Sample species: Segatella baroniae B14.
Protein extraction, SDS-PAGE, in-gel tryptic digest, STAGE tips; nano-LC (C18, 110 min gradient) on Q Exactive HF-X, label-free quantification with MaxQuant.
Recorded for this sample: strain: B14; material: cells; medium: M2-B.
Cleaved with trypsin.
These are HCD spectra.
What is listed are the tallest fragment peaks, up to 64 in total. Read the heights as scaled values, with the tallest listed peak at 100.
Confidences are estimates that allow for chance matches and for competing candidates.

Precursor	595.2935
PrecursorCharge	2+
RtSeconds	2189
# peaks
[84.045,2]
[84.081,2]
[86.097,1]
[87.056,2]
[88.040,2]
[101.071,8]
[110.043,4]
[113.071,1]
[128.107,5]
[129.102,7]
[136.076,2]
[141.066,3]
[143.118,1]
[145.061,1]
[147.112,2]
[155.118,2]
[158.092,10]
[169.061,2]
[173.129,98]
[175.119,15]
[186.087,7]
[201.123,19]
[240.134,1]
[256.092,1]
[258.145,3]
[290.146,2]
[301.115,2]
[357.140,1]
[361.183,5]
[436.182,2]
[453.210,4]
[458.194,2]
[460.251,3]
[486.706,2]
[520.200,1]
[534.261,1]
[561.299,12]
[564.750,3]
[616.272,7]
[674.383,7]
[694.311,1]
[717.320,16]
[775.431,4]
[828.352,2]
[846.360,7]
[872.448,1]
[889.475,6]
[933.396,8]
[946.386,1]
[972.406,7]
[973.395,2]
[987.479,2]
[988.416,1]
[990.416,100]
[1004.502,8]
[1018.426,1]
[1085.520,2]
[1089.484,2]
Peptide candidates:
- NADNTITVGER - secure, 99%
Modified residues: none; Precursor mass error: -0.9 ppm; Cleavages seen: 8 of 10; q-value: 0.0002; Protein match: Uncharacterized protein (PBR_1497, D8DTR3); Location: 95-105; Organism: Segatella baroniae; Neutral mass: 1188.572 Da
Annotated peaks: 84.045 = imm E-H2O; 86.097 = imm L/I; 87.056 = a1; 88.040 = imm D; 158.092 = a2; 169.061 = b2-NH3; 175.119 = y1; 186.087 = b2; 301.115 = b3; 361.183 = y3; 460.251 = y4; 561.299 = y5; 674.383 = y6; 775.431 = y7; 872.448 = y8-NH3; 889.475 = y8; 987.479 = y9-NH3; 1004.502 = y9
Probably mixed in: TVGSETYYDR [z=2] - 201.123 = b2; 258.145 = b3; 290.146 = y2; 453.210 = y3; 616.272 = y4; 717.320 = y5; 846.360 = y6; 933.396 = y7; 990.416 = y8; 1089.484 = y9